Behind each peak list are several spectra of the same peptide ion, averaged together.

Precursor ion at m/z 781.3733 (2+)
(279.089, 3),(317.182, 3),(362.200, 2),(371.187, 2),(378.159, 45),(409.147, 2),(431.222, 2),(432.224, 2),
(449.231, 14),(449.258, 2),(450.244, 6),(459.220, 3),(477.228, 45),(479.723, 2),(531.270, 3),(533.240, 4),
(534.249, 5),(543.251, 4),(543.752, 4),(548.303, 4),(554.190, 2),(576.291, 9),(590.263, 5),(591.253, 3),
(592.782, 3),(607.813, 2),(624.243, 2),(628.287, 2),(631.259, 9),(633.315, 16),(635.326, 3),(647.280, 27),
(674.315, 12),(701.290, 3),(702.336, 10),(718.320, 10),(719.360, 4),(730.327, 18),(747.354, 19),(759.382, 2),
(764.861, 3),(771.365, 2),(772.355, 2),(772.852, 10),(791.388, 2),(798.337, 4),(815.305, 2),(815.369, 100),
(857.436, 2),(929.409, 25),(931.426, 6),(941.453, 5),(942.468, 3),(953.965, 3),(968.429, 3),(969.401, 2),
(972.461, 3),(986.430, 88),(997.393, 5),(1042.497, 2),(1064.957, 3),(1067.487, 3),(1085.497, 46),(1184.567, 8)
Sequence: VDYVVGNPAGGWDGR
Assignment confidence: 99%
Modified residues: none
Cleavages seen: 10 of 14
Peak identities:
533.240 → y4
590.263 → y5
647.280 → y6
718.320 → y7
815.369 → y8
929.409 → y9
986.430 → y10
1085.497 → y11
543.251 → y11^2
1184.567 → y12
592.782 → y12^2
674.315 → y13^2
378.159 → b3
477.228 → b4
576.291 → b5
633.315 → b6
747.354 → b7
972.461 → b10
701.290 → y7-NH3
798.337 → y8-NH3
968.429 → y10-H2O
969.401 → y10-NH3
1067.487 → y11-H2O
534.249 → y11-H2O^2
459.220 → b4-H2O
730.327 → b7-NH3
449.231 → a4
548.303 → a5
719.360 → a7
772.355 → precursor-H2O^2
772.852 → precursor-NH3^2
279.089 → int DY
362.200 → int YVV
543.752 → y11^2 13C

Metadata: Sample organism: Zea mays. The data were collected using CID fragmentation.